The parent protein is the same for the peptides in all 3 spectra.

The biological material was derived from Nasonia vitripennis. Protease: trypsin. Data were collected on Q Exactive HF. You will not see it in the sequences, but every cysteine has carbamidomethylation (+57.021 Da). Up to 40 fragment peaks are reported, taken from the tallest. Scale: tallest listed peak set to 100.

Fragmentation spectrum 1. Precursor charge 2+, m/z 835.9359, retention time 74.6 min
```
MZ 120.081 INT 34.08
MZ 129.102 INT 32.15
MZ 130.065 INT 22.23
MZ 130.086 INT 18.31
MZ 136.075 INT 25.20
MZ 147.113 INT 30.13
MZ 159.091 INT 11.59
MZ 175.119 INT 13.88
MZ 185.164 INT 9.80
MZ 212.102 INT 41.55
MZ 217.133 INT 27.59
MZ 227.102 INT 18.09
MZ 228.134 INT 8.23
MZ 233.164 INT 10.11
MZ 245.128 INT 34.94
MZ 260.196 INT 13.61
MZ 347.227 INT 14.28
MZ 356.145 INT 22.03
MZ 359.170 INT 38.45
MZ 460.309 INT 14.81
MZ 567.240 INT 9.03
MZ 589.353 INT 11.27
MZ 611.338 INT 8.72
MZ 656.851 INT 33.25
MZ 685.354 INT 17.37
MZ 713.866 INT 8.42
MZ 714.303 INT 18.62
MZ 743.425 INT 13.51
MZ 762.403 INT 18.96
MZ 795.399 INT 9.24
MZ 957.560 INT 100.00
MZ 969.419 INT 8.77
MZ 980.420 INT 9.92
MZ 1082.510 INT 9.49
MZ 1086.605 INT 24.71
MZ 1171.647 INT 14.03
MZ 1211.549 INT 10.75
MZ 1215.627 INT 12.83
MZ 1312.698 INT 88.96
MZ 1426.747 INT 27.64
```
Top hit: FPNPEEPSALELSIK - 0.99
Peak identities: y1+ at 147.113, y2+ at 260.196, y3+ at 347.227, y4+ at 460.309, y5+ at 589.353, y9+ at 957.560, y10+ at 1086.605, y11+ at 1215.627, y12+ at 1312.698, y12++ at 656.851, y13+ at 1426.747, y13++ at 713.866, y14++ at 762.403, b2+ at 245.128, b3+ at 359.170, b6+ at 714.303, b9+ at 969.419, b10+ at 1082.510, b11+ at 1211.549, y1-H2O+ at 129.102, y1-NH3+ at 130.086, a2+ at 217.133, internal PN at 212.102, internal PE at 227.102, internal PEE at 356.145, internal PNPEE at 567.240, internal PSALEL at 611.338, Imm-F at 120.081

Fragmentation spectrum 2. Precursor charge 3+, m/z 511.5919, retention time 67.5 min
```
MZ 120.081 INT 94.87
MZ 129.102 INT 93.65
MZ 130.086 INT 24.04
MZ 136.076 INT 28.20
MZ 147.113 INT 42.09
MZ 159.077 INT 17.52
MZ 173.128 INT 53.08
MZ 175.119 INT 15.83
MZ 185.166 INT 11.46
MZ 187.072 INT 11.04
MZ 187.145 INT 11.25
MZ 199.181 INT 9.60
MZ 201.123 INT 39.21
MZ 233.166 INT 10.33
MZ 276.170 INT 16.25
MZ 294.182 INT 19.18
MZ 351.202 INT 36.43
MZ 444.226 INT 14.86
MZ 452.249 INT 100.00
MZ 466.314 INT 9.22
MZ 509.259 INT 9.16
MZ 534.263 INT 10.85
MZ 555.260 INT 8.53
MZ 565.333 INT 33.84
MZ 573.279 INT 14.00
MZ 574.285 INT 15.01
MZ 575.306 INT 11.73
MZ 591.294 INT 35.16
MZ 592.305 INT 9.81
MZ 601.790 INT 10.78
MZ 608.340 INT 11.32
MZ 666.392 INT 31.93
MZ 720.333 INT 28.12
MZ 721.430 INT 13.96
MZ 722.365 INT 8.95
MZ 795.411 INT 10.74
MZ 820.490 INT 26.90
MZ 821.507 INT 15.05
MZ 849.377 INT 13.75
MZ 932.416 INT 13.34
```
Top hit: EGFKFEETLTGFK - 0.99
Peak identities: y1+ at 147.113, y2+ at 294.182, y3+ at 351.202, y4+ at 452.249, y5+ at 565.333, y6+ at 666.392, y7+ at 795.411, b2+ at 187.072, y1-H2O+ at 129.102, y1-NH3+ at 130.086, y2-H2O+ at 276.170, b4-H2O+ at 444.226, b5-H2O+ at 591.294, b6-H2O+ at 720.333, b7-H2O+ at 849.377, a2+ at 159.077, Imm-F at 120.081

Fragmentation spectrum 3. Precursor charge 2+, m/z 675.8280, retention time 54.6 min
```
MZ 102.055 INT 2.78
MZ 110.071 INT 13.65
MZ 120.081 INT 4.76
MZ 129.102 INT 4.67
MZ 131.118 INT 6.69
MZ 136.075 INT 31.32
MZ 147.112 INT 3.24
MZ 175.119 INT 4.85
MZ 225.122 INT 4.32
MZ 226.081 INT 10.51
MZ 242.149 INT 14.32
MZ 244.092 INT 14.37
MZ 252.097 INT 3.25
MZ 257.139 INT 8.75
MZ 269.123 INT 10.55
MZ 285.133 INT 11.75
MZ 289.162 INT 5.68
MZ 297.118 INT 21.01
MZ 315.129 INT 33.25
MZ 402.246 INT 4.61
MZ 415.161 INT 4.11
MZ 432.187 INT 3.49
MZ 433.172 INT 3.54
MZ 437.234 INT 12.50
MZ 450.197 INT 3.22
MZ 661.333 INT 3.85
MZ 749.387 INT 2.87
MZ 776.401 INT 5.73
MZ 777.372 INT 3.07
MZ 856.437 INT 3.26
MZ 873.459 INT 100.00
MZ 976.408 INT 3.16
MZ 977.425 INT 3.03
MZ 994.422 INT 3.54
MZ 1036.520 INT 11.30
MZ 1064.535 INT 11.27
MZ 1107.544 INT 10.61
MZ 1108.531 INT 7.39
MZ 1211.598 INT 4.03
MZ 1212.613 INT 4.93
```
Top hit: ENAYPTCILGGR - 0.99
Peak identities: y1+ at 175.119, y3+ at 289.162, y4+ at 402.246, y7+ at 776.401, y8+ at 873.459, y8++ at 437.234, y9+ at 1036.520, b2+ at 244.092, b3+ at 315.129, y8-NH3+ at 856.437, b2-H2O+ at 226.081, b3-H2O+ at 297.118, a1+ at 102.055, Imm-Y at 136.075

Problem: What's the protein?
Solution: Phosphoglucomutase-2 (100117450, A0A7M7LLI5).

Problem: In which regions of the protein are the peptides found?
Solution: FPNPEEPSALELSIK (285-299), EGFKFEETLTGFK (381-393), ENAYPTCILGGR (494-505).

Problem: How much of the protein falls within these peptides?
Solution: 40 of the 605 residues, or 7%.